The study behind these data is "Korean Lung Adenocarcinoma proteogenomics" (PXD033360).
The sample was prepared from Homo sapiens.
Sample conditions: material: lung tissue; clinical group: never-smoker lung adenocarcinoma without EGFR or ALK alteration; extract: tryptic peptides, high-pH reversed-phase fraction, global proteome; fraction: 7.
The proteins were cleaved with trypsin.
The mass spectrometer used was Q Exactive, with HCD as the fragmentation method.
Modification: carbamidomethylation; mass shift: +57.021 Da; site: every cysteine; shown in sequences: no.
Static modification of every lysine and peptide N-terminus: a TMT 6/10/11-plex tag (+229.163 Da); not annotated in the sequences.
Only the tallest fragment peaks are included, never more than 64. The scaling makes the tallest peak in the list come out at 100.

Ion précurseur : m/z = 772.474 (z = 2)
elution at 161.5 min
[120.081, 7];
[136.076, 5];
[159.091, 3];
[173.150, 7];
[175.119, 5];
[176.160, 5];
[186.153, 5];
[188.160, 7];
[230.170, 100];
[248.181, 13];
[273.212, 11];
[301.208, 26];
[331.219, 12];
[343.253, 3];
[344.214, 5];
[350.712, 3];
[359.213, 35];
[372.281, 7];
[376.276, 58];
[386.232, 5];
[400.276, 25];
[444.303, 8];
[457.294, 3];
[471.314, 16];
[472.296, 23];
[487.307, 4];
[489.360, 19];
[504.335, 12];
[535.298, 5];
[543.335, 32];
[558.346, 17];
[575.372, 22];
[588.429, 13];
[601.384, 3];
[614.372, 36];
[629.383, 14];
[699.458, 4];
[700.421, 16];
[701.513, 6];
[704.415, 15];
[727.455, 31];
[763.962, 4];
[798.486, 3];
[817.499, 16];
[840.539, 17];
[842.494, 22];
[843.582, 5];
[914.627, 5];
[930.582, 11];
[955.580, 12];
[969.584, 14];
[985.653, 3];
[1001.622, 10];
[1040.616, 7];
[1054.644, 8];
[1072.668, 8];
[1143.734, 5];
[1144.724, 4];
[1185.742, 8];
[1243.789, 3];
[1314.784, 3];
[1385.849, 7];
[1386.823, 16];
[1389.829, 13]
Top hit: ELAALLEAQK 99%
Mods: only the fixed ones; Theoretical neutral mass: 1542.9387 Da; Share of listed intensity explained: 59%; Cleavages seen: 9 of 9; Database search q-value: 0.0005; Protein: Serine/threonine-protein kinase TAO2 (TAOK2, Q9UL54); Species: Homo sapiens; Stretches of unproven order: none
Labelled peaks: intact tag 230.170 | a1 331.219 | b1 359.213 | y1 376.276 | a2 444.303 | b2 472.296 | y2-NH3 487.307 | y2 504.335 | b3 543.335 | y3-NH3 558.346 | y3 575.372 | b4 614.372 | a5 699.458 | y4 704.415 | b5 727.455 | precursor-NH3 2+ 763.962 | y5 817.499 | b6 840.539 | y6 930.582 | b7 969.584 | y7 1001.622 | b8 1040.616 | y8-H2O 1054.644 | y9 1185.742
Probable second peptide in the scan: AVASAAAALVLK, 2+, precursor 772.00. Ions: b2 400.276 | b3 471.314 | y2 489.360 | y3 588.429 | b5 629.383 | b6 700.421 | y4 701.513 | b8 842.494 | y6 843.582 | y7 914.627 | b9 955.580 | y10 1143.734